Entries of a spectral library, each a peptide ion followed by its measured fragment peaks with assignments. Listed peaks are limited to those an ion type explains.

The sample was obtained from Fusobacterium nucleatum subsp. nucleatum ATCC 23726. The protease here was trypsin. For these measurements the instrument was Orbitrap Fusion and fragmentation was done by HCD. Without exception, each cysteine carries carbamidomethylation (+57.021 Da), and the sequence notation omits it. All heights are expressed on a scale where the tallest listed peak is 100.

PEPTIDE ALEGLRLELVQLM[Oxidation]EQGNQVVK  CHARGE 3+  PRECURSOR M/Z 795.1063
157.134 (47)(a2) 185.129 (24)(b2)
200.140 (19)(int. VQ-CO) 213.161 (11)(int. LV)
228.135 (31)(int. VQ) 240.099 (12)(int. EQ-H2O)
246.181 (37)(y2) 258.109 (11)(int. EQ)
286.176 (11)(a3) 300.131 (14)(int. QGN)
345.251 (20)(y3) 389.183 (12)(int. QLM[Oxidation])
399.200 (11)(int. GNQV) 498.301 (13)(b9++)
640.379 (16)(b6) 644.374 (67)(y6)
755.405 (23)(y7-NH3) 772.432 (23)(y7)
854.512 (12)(a8) 882.507 (100)(b8)
901.476 (55)(y8) 967.595 (14)(a9)
984.513 (32)(y9-CH4SO) 995.591 (95)(b9)
1048.509 (37)(y9) 1066.662 (47)(a10)
1094.658 (92)(b10) 1097.593 (22)(y10-CH4SO)
1161.598 (12)(y10) 1194.719 (16)(a11)
1222.718 (71)(b11) 1307.806 (20)(a12)
1335.803 (16)(b12)
Match probability: 99%

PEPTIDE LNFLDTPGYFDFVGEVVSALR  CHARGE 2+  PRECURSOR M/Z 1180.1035
175.119 (14)(y1) 200.140 (5)(a2)
211.108 (11)(b2-NH3) 217.083 (11)(int. DT)
228.135 (98)(b2) 229.119 (5)(int. LD)
233.166 (14)(int. FL-CO) 234.124 (13)(int. NF-CO)
261.161 (10)(int. FL) 262.119 (14)(int. NF)
288.204 (5)(y2) 312.156 (7)(int. LDT-H2O)
318.146 (13)(int. PGY) 330.166 (7)(int. LDT)
347.209 (4)(a3) 358.177 (9)(b3-NH3)
359.241 (6)(y3) 375.204 (63)(b3)
376.188 (11)(int. FLD) 446.274 (19)(y4)
465.215 (6)(int. PGYF) 477.237 (4)(int. FLDT)
490.232 (7)(int. NFLD) 545.343 (14)(y5)
580.242 (17)(int. PGYFD) 644.412 (23)(y6)
704.364 (5)(b6) 727.312 (5)(int. PGYFDF)
773.454 (6)(y7) 828.428 (4)(y15++)
828.930 (5)(y15++ M+1) 830.476 (51)(y8)
929.545 (25)(y9) 1076.613 (63)(y10)
1191.640 (27)(y11) 1338.708 (36)(y12)
1501.772 (9)(y13) 1558.794 (18)(y14)
1637.836 (4)(y15-H2O) 1638.834 (5)(y15-NH3)
1655.846 (100)(y15) 1756.894 (10)(y16)
1757.897 (12)(y16 M+1) 1871.922 (10)(y17)
Match probability: 99%

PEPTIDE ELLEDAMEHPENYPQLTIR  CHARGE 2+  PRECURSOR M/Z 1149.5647
175.119 (10)(y1) 215.139 (13)(a2)
225.124 (3)(b2-H2O) 226.119 (3)(int. PQ)
227.176 (3)(int. LL) 243.134 (17)(b2)
267.109 (4)(int. EH) 316.115 (5)(int. EDA)
338.208 (5)(b3-H2O) 356.219 (4)(b3)
358.162 (8)(int. LED) 389.252 (4)(y3)
398.150 (2)(int. MEH) 429.199 (5)(int. LEDA)
469.188 (4)(int. AMEH) 502.336 (3)(y4)
582.278 (7)(b5-H2O) 600.291 (3)(b5)
643.332 (2)(a6) 653.317 (6)(b6-H2O)
671.326 (8)(b6) 675.354 (7)(y11-H2O++)
684.359 (4)(y11++) 710.422 (3)(y6-NH3)
727.448 (26)(y6) 802.367 (4)(b7)
849.919 (5)(y14++) 890.511 (11)(y7)
931.411 (3)(b8) 1004.554 (11)(y8)
1040.474 (5)(a9) 1050.459 (3)(b9-H2O)
1068.470 (8)(b9) 1133.597 (8)(y9)
1140.557 (4)(prec-H2O++) 1212.637 (2)(y10-H2O)
1213.628 (6)(y10-NH3) 1230.650 (100)(y10)
1367.709 (21)(y11) 1478.744 (3)(y12-H2O)
1496.750 (11)(y12) 1627.794 (5)(y13)
1813.856 (3)(y15)
Match probability: 90%

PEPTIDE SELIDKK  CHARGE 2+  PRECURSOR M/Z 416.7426
102.055 (8)(imm(E)) 129.102 (100)(y1-H2O)
130.086 (21)(y1-NH3) 147.113 (27)(y1)
189.087 (74)(a2) 217.082 (45)(b2)
257.197 (11)(y2-H2O) 258.182 (6)(y2-NH3)
275.208 (63)(y2) 330.167 (7)(b3)
342.202 (5)(int. LID) 364.223 (5)(y6-H2O++)
372.225 (5)(y3-H2O) 390.236 (22)(y3)
503.319 (18)(y4) 616.404 (19)(y5)
Match probability: 99%